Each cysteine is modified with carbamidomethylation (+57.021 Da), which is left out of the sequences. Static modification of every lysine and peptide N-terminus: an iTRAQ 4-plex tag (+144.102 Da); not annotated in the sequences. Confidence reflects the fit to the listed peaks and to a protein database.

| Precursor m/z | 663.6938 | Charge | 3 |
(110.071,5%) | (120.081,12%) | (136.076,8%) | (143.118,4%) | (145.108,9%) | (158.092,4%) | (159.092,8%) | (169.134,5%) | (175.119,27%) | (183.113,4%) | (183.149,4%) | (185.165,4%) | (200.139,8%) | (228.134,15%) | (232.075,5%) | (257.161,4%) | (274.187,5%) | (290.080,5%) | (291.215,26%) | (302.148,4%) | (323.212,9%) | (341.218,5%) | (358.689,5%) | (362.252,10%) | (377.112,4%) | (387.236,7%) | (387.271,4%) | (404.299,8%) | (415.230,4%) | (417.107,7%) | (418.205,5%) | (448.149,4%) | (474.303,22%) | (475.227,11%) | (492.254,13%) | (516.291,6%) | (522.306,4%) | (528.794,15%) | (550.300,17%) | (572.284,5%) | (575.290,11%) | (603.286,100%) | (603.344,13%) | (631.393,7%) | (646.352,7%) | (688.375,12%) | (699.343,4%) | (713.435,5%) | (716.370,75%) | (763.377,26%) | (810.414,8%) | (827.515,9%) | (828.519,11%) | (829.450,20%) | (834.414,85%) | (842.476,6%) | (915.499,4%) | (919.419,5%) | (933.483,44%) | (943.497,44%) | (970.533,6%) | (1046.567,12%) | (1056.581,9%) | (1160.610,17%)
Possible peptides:
1. DGTGQLLNLVACESLVR (prob. 90%)
Modifications: only the fixed ones | Chemical formula: C81[13C]3H145N24[15N]O28S | Calculated mass: 1988.0483 Da | Mass error: +5.7 ppm | Intensity explained: 70% | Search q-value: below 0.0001 | Species: Mus musculus | Residues whose order the peaks leave open: D1-T3
Fragment assignments: 145.108 [whole tag], 158.092 [y1-NH3], 175.119 [y1], 200.139 [internal LN-CO], 228.134 [internal LN], 232.075 [internal AC], 257.161 [y2-NH3], 274.187 [y2], 290.080 [internal CE], 341.218 [internal LLN], 377.112 [internal CES], 387.271 [y3], 418.205 [b3], 448.149 [internal ACES], 474.303 [y4], 475.227 [b4], 575.290 [a5], 603.286 [b5], 603.344 [y5], 688.375 [a6], 699.343 [b6-NH3], 716.370 [b6], 763.377 [y6], 829.450 [b7], 834.414 [y7], 915.499 [a8], 933.483 [y8], 943.497 [b8], 1046.567 [y9], 1056.581 [b9], 1160.610 [y10]

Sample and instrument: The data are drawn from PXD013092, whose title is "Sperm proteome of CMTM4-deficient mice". Sampled organism(s): Mus musculus. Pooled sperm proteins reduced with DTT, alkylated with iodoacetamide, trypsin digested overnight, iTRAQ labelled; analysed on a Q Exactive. Sample details: material: sperm; itraq mix: Cmtm4 knockout and wild type. Proteins were digested with trypsin. The peptides were measured on Q Exactive.